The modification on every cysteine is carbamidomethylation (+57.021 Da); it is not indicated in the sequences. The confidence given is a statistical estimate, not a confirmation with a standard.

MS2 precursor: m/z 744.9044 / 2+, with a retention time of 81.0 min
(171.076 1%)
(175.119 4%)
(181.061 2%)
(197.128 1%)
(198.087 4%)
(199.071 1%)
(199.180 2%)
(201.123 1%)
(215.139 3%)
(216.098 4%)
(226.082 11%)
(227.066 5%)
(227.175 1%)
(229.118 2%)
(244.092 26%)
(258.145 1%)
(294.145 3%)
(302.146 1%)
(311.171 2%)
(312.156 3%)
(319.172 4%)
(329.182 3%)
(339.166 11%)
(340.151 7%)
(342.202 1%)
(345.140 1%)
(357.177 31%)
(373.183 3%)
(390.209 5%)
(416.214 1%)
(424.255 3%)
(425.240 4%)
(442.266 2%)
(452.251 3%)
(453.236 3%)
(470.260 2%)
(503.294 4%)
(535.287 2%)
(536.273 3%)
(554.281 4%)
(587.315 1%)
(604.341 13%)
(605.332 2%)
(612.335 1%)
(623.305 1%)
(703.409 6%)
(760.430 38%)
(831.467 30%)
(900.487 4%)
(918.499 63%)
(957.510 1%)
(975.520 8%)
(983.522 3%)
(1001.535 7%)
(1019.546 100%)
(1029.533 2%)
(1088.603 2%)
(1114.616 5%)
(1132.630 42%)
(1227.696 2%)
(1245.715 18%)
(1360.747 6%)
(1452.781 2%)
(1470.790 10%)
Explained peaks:
175.119 → y1
197.128 → int. LT-18
199.180 → int. LL-28
201.123 → int. VT
215.139 → int. LT
216.098 → a2
226.082 → b2-18
227.066 → b2-17
227.175 → int. LL
229.118 → int. DL
244.092 → b2
258.145 → int. GVT
302.146 → y3-17
319.172 → y3
329.182 → a3
339.166 → b3-18
340.151 → b3-17
342.202 → int. DLL
357.177 → b3
373.183 → y4-17
390.209 → y4
442.266 → a4
452.251 → b4-18
453.236 → b4-17
470.260 → b4
503.294 → y5
554.281 → b5-17
587.315 → y6-17
604.341 → y6
703.409 → y7
760.430 → y8
831.467 → y9
900.487 → y10-18
918.499 → y10
1001.535 → y11-18
1019.546 → y11
1114.616 → y12-18
1132.630 → y12
1227.696 → y13-18
1245.715 → y13
1360.747 → y14
Sequence: QDLLTSAGVTLAGSR
Match confidence: 99%
Modified residues: none | Chemical formula: C62H109N19O23 | Calculated monoisotopic mass: 1487.7944 Da | Precursor error: -0.1 ppm | Cleavages seen: 13 of 14 | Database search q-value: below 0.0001 | Protein match: Profilin (g.13870, A0A1B6GYU7) | Neutral mass: 1487.794 Da

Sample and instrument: The proteins had been digested by trypsin. For these measurements the instrument was Orbitrap Fusion Lumos.